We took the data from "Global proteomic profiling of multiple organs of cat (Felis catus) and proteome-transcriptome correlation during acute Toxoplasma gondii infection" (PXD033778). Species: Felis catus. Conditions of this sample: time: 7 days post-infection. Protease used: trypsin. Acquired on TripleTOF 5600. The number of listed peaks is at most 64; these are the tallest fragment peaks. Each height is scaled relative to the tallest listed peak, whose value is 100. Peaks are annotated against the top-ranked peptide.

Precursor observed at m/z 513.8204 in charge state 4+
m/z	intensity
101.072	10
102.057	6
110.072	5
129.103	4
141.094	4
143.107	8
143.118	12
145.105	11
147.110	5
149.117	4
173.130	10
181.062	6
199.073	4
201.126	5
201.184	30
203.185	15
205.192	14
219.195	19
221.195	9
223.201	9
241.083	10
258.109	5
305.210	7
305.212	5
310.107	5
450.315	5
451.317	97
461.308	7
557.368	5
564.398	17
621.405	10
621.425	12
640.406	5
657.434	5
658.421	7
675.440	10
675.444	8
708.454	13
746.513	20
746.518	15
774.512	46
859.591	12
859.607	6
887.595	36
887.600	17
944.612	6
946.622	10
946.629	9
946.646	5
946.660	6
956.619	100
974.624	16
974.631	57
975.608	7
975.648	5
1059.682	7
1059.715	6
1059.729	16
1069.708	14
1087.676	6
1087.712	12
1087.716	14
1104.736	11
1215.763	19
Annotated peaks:
m/z 258.109: internal-QE
m/z 305.212: cleaved tag
m/z 451.317: y1
m/z 461.308: b1
m/z 557.368: b2-NH3
m/z 564.398: y2
m/z 621.425: y3
m/z 657.434: b3-H2O
m/z 658.421: b3-NH3
m/z 675.444: b3
m/z 708.454: y4
m/z 746.518: a4
m/z 774.512: b4
m/z 859.607: a5
m/z 887.600: b5
m/z 946.629: a6
m/z 956.619: b6-H2O
m/z 974.631: b6
m/z 1059.715: a7
m/z 1069.708: b7-H2O
m/z 1087.716: b7
m/z 1215.763: b8
Peptide: (+304.21)-RLTVLSLQESGLK(+304.21) [0.99]
Theoretical neutral mass: 2051.2564 Da
Precursor error: -1.9 ppm
Share of listed intensity explained: 54%
Bonds covered: 11 of 12
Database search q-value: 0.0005
Protein: Calponin-homology (CH) domain-containing protein (FLNB, A0ABI7YC43)
Protein positions: 2320-2332
Taxon: Felis catus
Measured neutral mass: 2051.252 Da